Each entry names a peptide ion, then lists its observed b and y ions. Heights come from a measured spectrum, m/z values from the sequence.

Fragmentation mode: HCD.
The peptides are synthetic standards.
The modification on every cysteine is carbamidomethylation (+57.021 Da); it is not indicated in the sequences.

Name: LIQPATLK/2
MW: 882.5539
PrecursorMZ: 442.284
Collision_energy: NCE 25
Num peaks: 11
147.113 40 y1
227.175 500 b2
260.197 80 y2
329.200 60 y6++
355.234 180 b3
361.245 80 y3
385.742 70 y7++
432.282 50 y4
529.334 999 y5
657.393 889 y6
770.477 120 y7

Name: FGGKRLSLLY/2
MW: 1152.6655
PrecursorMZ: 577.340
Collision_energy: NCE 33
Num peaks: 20
182.081 789 y1
205.097 170 b2
262.119 50 b3
295.165 340 y2
330.203 30 b6++
373.719 110 b7++
408.249 20 y3
430.261 649 b8++
475.295 40 y8++
486.803 819 b9++
503.806 170 y9++
546.315 100 b5
659.399 140 b6
746.431 230 b7
764.466 80 y6
859.515 999 b8
892.561 30 y7
949.583 120 y8
972.599 480 b9
1006.604 200 y9

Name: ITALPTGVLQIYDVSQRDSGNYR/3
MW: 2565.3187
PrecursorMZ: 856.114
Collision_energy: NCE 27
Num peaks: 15
215.139 44 b2
286.176 132 b3
399.260 66 b4
591.286 22 y10++
596.279 22 y5
850.903 22 y14++
907.445 44 y15++
956.979 11 y16++
985.490 44 y17++
1036.014 44 y18++
1084.540 999 y19++
1141.082 44 y20++
1176.601 99 y21++
1181.566 11 y10
1227.125 22 y22++

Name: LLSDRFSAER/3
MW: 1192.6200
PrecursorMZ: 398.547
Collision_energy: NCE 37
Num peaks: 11
175.119 979 y1
227.175 50 b2
304.162 60 y2
305.153 20 y5++
375.199 210 y3
383.204 629 y6++
440.717 60 y7++
462.231 500 y4
484.233 999 y8++
540.775 569 y9++
609.299 629 y5

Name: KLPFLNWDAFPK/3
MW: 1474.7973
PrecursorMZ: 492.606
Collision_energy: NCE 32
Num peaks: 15
147.113 100 y1
242.186 100 b2
244.166 999 y2
339.239 40 b3
382.192 10 y6++
391.234 160 y3
462.271 300 y4
486.307 270 b4
577.298 340 y5
599.392 80 b5
617.816 10 y10++
713.434 40 b6
763.377 180 y6
877.420 100 y7
990.504 20 y8

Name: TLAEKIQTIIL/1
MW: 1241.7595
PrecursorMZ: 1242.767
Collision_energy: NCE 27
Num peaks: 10
215.139 68 b2
286.176 91 b3
415.219 363 b4
543.314 363 b5
656.398 999 b6
784.456 568 b7
828.555 68 y7
885.504 363 b8
998.588 613 b9
1111.672 182 b10

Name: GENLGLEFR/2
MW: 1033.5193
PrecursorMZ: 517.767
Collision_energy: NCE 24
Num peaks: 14
175.119 30 y1
187.071 160 b2
301.114 340 b3
322.187 100 y2
367.713 10 y6++
414.198 110 b4
424.735 70 y7++
451.230 180 y3
471.220 30 b5
564.314 140 y4
584.304 20 b6
621.336 999 y5
734.420 150 y6
848.462 190 y7

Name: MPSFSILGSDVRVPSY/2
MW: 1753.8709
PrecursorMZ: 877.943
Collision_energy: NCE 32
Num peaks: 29
182.081 90 y1
229.101 160 b2
269.113 50 y2
316.133 300 b3
366.166 410 y3
463.201 120 b4
465.234 50 y4
550.233 150 b5
621.336 250 y5
645.829 40 b12++
663.317 110 b6
695.363 40 b13++
720.404 729 y6
776.401 60 b7
812.422 90 y15++
833.423 20 b8
835.431 80 y7
920.455 20 b9
922.463 150 y8
979.484 999 y9
1035.482 30 b10
1092.568 829 y10
1205.652 220 y11
1290.651 40 b12
1292.684 350 y12
1389.719 90 b13
1439.753 110 y13
1526.785 120 y14
1623.838 20 y15

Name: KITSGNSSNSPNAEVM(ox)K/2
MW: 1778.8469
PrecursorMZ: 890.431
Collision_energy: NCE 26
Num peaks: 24
147.113 109 y1
242.186 152 b2
294.148 999 y2
343.234 130 b3
393.217 803 y3
430.266 130 b4
487.287 152 b5
522.259 174 y4
601.330 174 b6
688.362 130 b7
694.326 195 b14++
769.841 695 y15++
775.394 174 b8
804.392 825 y7
817.378 434 b16++
826.383 739 y16++
976.469 565 b10
1005.467 174 y9
1092.499 217 y10
1179.531 195 y11
1258.602 217 b13
1387.645 434 b14
1486.713 413 b15
1538.675 369 y15

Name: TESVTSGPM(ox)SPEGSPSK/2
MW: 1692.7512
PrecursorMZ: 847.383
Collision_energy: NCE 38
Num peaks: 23
147.113 92 y1
231.098 999 b2
234.145 172 y2
318.130 609 b3
331.198 689 y3
417.198 46 b4
418.230 138 y4
468.211 34 y9++
475.251 299 y5
516.737 161 y10++
518.246 46 b5
545.248 46 y11++
588.764 11 y12++
604.294 57 y6
701.346 884 y7
788.378 436 y8
935.414 57 y9
1032.467 195 y10
1089.488 253 y11
1090.472 92 b11
1176.520 218 y12
1277.568 184 y13
1463.668 11 y15

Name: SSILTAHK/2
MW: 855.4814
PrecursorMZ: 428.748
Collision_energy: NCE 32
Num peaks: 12
147.113 90 y1
175.071 240 b2
284.172 400 y2
285.174 70 y5++
288.155 100 b3
341.716 70 y6++
355.209 180 y3
385.232 50 y7++
456.257 569 y4
569.341 999 y5
682.425 350 y6
769.457 70 y7

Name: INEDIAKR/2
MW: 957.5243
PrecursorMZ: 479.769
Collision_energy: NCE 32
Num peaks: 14
175.119 390 y1
228.134 270 b2
244.171 20 y4++
301.685 20 y5++
303.214 60 y2
366.206 40 y6++
374.251 230 y3
423.227 370 y7++
472.204 70 b4
487.335 430 y4
602.362 529 y5
731.405 829 y6
784.420 30 b7
845.448 999 y7

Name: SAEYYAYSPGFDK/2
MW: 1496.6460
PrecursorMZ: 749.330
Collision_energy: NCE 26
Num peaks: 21
147.113 40 y1
159.076 619 b2
262.140 100 y2
288.119 999 b3
409.208 40 y3
451.182 370 b4
466.230 50 y4
524.243 30 y9++
563.282 859 y5
605.774 30 y10++
614.246 130 b5
650.314 669 y6
670.296 10 y11++
685.283 130 b6
813.378 689 y7
848.346 30 b7
884.415 999 y8
935.378 20 b8
1047.478 899 y9
1210.542 370 y10
1339.584 90 y11